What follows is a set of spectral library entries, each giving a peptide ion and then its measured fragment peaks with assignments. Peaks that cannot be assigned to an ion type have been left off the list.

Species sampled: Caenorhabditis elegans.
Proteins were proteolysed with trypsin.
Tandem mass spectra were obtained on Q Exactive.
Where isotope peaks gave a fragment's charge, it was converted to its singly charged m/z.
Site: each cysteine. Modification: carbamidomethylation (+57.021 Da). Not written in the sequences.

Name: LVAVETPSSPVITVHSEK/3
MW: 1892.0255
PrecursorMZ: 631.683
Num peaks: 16
143.12 44 int VA-CO
147.11 4 y1
171.11 29 int VA
185.09 9 int PS
185.16 100 a2
213.16 55 b2
231.10 9 int ET
284.20 30 b3
300.16 6 int AVE
363.19 8 y3
500.24 8 y4
682.37 5 y13-H2O 2+
700.36 22 y6
813.45 12 y7
1009.56 48 y9
1280.68 100 y12
Conf.: confident

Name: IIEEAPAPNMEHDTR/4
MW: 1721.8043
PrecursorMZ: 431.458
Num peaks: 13
175.12 10 y1
199.18 20 a2
227.18 14 b2
276.17 69 y2
330.13 16 int EEA
485.26 13 b4
528.25 12 y4
556.30 17 b5
657.30 14 y5
724.27 11 int PNMEHD
788.33 16 y6
902.38 28 y7
999.43 100 y8
Conf.: confident

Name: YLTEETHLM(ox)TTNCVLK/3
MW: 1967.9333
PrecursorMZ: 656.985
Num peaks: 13
147.11 16 y1
249.16 100 a2
260.20 15 y2
277.15 25 b2
667.33 6 y11 2+
722.84 4 y12-H2O 2+
796.37 7 y13 2+
835.43 7 y7
982.47 8 y8
1095.55 7 y9
1628.79 42 y14-CH4SO
1692.79 63 y14
1805.86 13 y15
Conf.: confident